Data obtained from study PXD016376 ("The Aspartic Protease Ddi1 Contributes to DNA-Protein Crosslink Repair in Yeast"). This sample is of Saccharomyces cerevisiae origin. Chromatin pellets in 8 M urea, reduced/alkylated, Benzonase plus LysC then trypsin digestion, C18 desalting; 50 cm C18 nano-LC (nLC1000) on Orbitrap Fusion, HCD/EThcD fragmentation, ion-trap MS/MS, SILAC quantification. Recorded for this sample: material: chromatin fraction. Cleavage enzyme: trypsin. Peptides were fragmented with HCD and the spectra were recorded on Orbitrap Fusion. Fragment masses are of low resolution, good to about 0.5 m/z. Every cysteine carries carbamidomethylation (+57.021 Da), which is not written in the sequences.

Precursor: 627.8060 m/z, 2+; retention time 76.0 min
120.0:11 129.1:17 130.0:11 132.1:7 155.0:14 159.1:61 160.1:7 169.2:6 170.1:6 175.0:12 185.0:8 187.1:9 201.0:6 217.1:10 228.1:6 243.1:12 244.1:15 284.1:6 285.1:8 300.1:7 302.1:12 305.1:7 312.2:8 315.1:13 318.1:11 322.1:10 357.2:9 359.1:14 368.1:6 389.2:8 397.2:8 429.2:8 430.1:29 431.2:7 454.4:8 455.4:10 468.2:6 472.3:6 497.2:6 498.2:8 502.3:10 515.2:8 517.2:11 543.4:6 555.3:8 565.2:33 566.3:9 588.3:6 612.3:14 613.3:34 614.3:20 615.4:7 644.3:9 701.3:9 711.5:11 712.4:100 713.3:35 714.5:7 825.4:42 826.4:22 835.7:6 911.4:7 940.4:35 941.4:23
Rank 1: AGWDIFGWFR - 0.99
Mods: none
Precursor mass error: -0.6 ppm
Protein's organism: Saccharomyces cerevisiae
Stretches of unproven order: A1-G2, G7-W8
Ion assignments:
120.0 11 F immonium
129.1 17 b2
130.0 11 unassigned
132.1 7 unassigned
155.0 14 unassigned
159.1 61 W immonium
160.1 7 unassigned
169.2 6 unassigned
170.1 6 unassigned
175.0 12 y1
185.0 8 unassigned
187.1 9 unassigned
201.0 6 unassigned
217.1 10 unassigned
228.1 6 unassigned
243.1 12 unassigned
244.1 15 unassigned
284.1 6 unassigned
285.1 8 unassigned
300.1 7 unassigned
302.1 12 unassigned
305.1 7 y2-NH3
312.2 8 unassigned
315.1 13 b3
318.1 11 unassigned
322.1 10 y2
357.2 9 unassigned
359.1 14 unassigned
368.1 6 unassigned
389.2 8 unassigned
397.2 8 unassigned
429.2 8 unassigned
430.1 29 b4
431.2 7 b4 13C
454.4 8 unassigned
455.4 10 unassigned
468.2 6 unassigned
472.3 6 unassigned
497.2 6 unassigned
498.2 8 unassigned
502.3 10 unassigned
515.2 8 a5
517.2 11 unassigned
543.4 6 b5
555.3 8 unassigned
565.2 33 y4
566.3 9 y4 13C
588.3 6 unassigned
612.3 14 unassigned
613.3 34 unassigned
614.3 20 unassigned
615.4 7 unassigned
644.3 9 unassigned
701.3 9 unassigned
711.5 11 unassigned
712.4 100 y5
713.3 35 y5 13C
714.5 7 unassigned
825.4 42 y6
826.4 22 y6 13C
835.7 6 unassigned
911.4 7 unassigned
940.4 35 y7
941.4 23 y7 13C